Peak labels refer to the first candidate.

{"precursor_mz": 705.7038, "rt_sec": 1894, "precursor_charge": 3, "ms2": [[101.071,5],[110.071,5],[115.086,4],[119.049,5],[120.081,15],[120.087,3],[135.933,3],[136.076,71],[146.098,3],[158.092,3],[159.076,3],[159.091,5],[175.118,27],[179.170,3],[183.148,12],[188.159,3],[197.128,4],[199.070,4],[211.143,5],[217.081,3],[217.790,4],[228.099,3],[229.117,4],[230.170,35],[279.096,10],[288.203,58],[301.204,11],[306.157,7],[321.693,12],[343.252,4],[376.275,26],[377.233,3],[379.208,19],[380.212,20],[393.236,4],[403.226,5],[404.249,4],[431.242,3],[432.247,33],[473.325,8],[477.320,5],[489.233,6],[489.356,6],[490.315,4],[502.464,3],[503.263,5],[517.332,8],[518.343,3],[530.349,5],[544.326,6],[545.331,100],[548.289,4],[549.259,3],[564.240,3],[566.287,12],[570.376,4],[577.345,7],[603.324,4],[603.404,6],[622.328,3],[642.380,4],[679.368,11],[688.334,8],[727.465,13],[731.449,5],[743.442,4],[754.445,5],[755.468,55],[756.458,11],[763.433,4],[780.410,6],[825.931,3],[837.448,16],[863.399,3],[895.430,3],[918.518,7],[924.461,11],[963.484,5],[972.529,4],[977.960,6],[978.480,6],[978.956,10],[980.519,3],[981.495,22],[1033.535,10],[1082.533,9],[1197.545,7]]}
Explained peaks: 175.118: y1; 288.203: y2; 403.226: y3; 566.287: y4; 679.368: y5; 780.410: y6; 837.448: y7; 924.461: y8; 981.495: y9; 1082.533: y10; 1197.545: y11; 301.204: b1; 432.247: b2; 545.331: b3; 642.380: b4; 755.468: b5; 918.518: b6; 1033.535: b7; 158.092: y1-NH3; 548.289: y4-H2O; 549.259: y4-NH3; 963.484: y9-H2O; 404.249: a2; 517.332: a3; 727.465: a5; 159.076: int. TG; 183.148: int. LP-CO; 199.070: int. DT-H2O; 211.143: int. LP; 217.081: int. DT; 229.117: int. DL; 279.096: int. YD; 489.233: int. PLYD; 136.076: imm Y; 230.170: tag ion
Possible identities:
  [TMT6plex]-AMLPLYDTGSGTIYDLR [99%]
Modified residues: a TMT 6/10/11-plex tag on the N-terminus
Calculated mass: 2114.0921 Da
Precursor error: -1.2 ppm
Matched intensity: 66%
Bond coverage: 16 of 16
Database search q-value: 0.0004
Source protein: heparosan-N-sulfate-glucuronate 5-epimerase (GLCE, A0A8V0Z2Q6)
Neutral mass: 2114.090 Da
Residues whose order the peaks leave open: none

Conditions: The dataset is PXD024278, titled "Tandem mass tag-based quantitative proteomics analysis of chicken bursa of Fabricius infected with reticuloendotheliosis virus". Taxonomy: Gallus gallus. Experimental condition: strain: specific-pathogen-free chicken; material: bursa of Fabricius; fraction: 5. Digestion protease: trypsin. Mass spectrometer Q Exactive Plus, fragmentation HCD.